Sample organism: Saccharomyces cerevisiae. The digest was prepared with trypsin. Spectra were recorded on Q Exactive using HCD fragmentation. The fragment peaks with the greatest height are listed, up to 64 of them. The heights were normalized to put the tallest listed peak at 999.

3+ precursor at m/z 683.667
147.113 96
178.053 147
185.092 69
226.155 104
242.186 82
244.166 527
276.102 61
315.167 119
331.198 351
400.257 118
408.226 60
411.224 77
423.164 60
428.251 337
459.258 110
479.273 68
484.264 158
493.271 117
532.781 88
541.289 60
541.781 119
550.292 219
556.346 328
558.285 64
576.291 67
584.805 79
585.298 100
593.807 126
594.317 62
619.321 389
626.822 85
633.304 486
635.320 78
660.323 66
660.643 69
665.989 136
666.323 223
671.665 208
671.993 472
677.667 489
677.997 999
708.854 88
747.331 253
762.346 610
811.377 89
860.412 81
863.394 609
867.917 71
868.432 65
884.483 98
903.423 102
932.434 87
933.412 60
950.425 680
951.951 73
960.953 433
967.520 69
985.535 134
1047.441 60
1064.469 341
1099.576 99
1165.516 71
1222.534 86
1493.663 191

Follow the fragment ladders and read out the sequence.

Neutral mass 2047.979 Da (precursor m/z 683.667, 3+).

We read the y series from the C-terminus, starting from water plus a proton (19.018):
y1 147.113: +128.095 = K
y2 244.166: +97.053 = P
y3 331.198: +87.032 = S
y4 459.258: +128.060 = Q
y ion 633.304: +174.046 = maybe S + S
y ion 762.346: +129.042 = E
y ion 863.394: +101.048 = T
y ion 950.425: +87.031 = S
y ion 1064.469: +114.044 = N
y ion 1165.516: +101.047 = T
y ion 1222.534: +57.018 = G
y ion 1493.663: +271.129 = a gap that may be D + R (this step gives no order)
From the final y ion to the whole peptide (MH+): 555.32 = a gap (residues unknown)

b ions in order from the N-terminus, measured from a proton (1.007):
b ion 315.167: +314.160 = a gap that may be K + W (this step gives no order)
b ion 428.251: +113.084 = L/I
b ion 556.346: +128.095 = K
b ion 884.483: +328.137 = a gap (residues unknown)
b ion 985.535: +101.052 = T
b ion 1099.576: +114.041 = N

What the steps support is [gap 314.160]LK[gap 271.129]GTNSTE[gap 174.046]QSPK; they leave the rest open. L = Leu or Ile.

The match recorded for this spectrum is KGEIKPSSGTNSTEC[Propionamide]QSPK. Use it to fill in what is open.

KGE weighs 314.159, for the gap of 314.160.
PSS weighs 271.117, for the gap of 271.129.
C[Propionamide] weighs 174.046, for the gap of 174.046.
Total: 2047.984 Da calculated, 2047.979 Da from the precursor.

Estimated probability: 90%
Peak identities: 147.113 y1+; 185.092 int. PS; 226.155 y2-H2O+; 242.186 int. IK; 244.166 y2+; 315.167 b3+; 331.198 y3+; 400.257 a4+; 411.224 b4-NH3+; 428.251 b4+; 459.258 y4+; 484.264 b10-H2O++; 493.271 b10++; 541.289 b11-H2O++; 541.781 b11-NH3++; 550.292 b11++; 556.346 b5+; 584.805 b12-H2O++; 585.298 b12-NH3++; 593.807 b12++; 633.304 y5+; 635.320 b13-H2O++; 677.667 precursor-H2O+++; 677.997 precursor-NH3+++; 708.854 b14++; 747.331 y14++; 762.346 y6+; 811.377 y15++; 863.394 y7+; 867.917 y16++; 884.483 b9+; 903.423 b17++; 932.434 y17++; 950.425 y8+; 951.951 b18++; 960.953 y18++; 967.520 b10-H2O+; 985.535 b10+; 1047.441 y9-NH3+; 1064.469 y9+; 1099.576 b11+; 1165.516 y10+; 1222.534 y11+; 1493.663 y14+